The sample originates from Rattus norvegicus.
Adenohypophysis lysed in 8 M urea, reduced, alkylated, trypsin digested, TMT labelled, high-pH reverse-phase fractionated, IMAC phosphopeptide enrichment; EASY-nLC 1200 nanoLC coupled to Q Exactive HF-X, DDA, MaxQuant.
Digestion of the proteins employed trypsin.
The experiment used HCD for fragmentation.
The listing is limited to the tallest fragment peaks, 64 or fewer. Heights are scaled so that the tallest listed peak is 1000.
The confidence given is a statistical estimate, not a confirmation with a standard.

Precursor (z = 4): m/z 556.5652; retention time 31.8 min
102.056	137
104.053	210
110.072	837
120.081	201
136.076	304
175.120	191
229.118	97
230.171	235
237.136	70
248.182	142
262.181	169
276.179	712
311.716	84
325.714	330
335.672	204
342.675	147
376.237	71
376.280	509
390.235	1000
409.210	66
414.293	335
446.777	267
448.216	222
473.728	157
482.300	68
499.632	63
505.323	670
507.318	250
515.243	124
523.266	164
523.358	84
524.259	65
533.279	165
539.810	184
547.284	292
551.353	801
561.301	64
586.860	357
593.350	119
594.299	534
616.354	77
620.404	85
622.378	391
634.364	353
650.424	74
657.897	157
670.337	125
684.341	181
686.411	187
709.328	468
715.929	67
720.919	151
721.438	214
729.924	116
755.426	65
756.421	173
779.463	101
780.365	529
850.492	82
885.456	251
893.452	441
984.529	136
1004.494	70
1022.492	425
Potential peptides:
* (tmt)-K(tmt)EPPVYAAGSMEEK(tmt) | 99%
Mods: a TMT 6/10/11-plex tag on the N-terminus, a TMT 6/10/11-plex tag on K1 and a TMT 6/10/11-plex tag on K14; Calculated monoisotopic mass: 2222.2225 Da; Intensity explained: 25%; Bonds covered: 8 of 13; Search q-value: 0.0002; Observed mass: 2222.232 Da; Order taken from the database: K1-Y6
Ions assigned:
mz,ion
102.056,E immonium
104.053,M immonium
136.076,Y immonium
230.171,intact tag
376.280,y1
505.323,y2
586.860,b6(2+)
616.354,y3-H2O
622.378,b7(2+)
634.364,y3
657.897,b8(2+)
686.411,b9(2+)
720.919,b10-H2O(2+)
729.924,b10(2+)